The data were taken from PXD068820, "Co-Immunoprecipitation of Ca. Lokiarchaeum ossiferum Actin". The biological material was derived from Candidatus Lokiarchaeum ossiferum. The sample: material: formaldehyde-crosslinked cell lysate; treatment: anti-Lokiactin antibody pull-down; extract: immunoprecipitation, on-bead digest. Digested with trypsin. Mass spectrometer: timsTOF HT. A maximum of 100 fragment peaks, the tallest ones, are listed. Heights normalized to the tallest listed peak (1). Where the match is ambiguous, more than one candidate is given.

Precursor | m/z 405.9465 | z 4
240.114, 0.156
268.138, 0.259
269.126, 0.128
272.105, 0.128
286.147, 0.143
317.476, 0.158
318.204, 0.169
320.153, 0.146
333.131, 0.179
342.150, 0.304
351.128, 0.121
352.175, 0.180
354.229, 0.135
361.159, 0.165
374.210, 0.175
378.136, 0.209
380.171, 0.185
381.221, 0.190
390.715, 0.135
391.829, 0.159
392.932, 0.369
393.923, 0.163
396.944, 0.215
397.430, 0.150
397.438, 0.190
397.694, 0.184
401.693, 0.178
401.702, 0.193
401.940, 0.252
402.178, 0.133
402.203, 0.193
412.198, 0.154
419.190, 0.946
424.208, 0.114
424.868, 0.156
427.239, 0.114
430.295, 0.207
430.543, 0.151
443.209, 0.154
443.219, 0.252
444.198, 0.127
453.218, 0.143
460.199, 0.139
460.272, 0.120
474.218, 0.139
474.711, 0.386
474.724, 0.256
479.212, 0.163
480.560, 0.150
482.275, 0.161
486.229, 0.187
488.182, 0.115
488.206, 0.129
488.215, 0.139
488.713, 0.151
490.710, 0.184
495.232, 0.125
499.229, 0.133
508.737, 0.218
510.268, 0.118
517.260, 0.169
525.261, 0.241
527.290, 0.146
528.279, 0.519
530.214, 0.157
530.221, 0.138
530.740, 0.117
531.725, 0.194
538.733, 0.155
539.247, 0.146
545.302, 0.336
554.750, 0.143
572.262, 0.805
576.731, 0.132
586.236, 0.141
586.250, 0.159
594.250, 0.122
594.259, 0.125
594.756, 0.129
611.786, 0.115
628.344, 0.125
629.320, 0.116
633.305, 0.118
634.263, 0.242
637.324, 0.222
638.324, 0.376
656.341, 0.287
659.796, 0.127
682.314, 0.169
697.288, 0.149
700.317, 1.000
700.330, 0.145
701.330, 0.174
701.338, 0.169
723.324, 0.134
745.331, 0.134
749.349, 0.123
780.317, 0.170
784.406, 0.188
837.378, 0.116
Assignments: 700.317 (y5+) | 419.190 (y6++) | 572.262 (y4+) | 528.279 (b4+) | 474.711 (y7-NH3++) | 638.324 (b5-H2O+) | 342.150 (y5-NH3++) | 656.341 (b5+) | 268.138 (b2-H2O+) | 401.940 (precursor-NH3++++ M+1) | 443.219 (y3+) | 525.261 (b8++) | 381.221 (b3-H2O+) | 784.406 (b6+) | 401.693 (precursor-NH3++++) | 682.314 (y5-H2O+) | 538.733 (y8-NH3++) | 320.153 (b5-NH3++) | 527.290 (internal RIEQ) | 286.147 (b2+) | 474.218 (y7-H2O++) | 269.126 (b2-NH3+) | 659.796 (y10-NH3++) | 628.344 (a5+) | 510.268 (b4-H2O+) | 837.378 (y6+)
Proposed peptide: ERIEQQHQEHMR [confident, 99%]
PTMs: none
Theoretical neutral mass: 1619.7587 Da
Backbone bonds with an ion: 7 of 11
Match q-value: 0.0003
From protein: Uncharacterized protein (NEF87_003829, A0ABY6HVL2)
Position in protein: 492-503
Protein's organism: Candidatus Lokiarchaeum
Order not fixed by the main ion series: E1-R2, I3-E4, H10-R12